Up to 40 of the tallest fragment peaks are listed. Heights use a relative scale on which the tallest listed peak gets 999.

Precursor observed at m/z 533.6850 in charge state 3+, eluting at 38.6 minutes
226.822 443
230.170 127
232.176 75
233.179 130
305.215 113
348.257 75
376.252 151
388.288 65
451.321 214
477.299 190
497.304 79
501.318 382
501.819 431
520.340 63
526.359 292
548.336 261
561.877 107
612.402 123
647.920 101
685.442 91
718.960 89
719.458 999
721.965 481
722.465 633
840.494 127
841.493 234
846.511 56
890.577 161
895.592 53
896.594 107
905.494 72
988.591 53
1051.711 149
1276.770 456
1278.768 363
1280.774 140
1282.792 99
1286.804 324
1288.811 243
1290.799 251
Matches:
  (+304.21)-ATAPAK(+304.21)K(+304.21) | 0.95
Molecular formula: C54[13C]21H130N12[15N]6O18; Bonds covered: 4 of 6; Protein: 2-oxoisovalerate dehydrogenase subunit alpha (Bd0972, Q6MP90); Organism: Bdellovibrio bacteriovorus; Order not shown by the fragments: P4-K6
Annotated peaks: 451.321 y1, 1051.711 y4, 526.359 y4++, 561.877 y5++, 612.402 y6++, 376.252 b1, 477.299 b2, 548.336 b3, 348.257 a1, 520.340 a3, 305.215 intact tag

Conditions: The sample was sourced from Bdellovibrio bacteriovorus HD100. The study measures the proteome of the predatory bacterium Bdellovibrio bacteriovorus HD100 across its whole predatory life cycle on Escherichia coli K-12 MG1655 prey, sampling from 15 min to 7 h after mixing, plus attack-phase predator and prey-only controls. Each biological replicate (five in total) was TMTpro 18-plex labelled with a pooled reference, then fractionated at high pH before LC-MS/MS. Sample conditions: strain: HD100 and K-12 MG1655; material: cell pellet; genotype: wild type; medium: Ca/HEPES buffer. Digestion protease: trypsin. MS instrument: Orbitrap Fusion Lumos.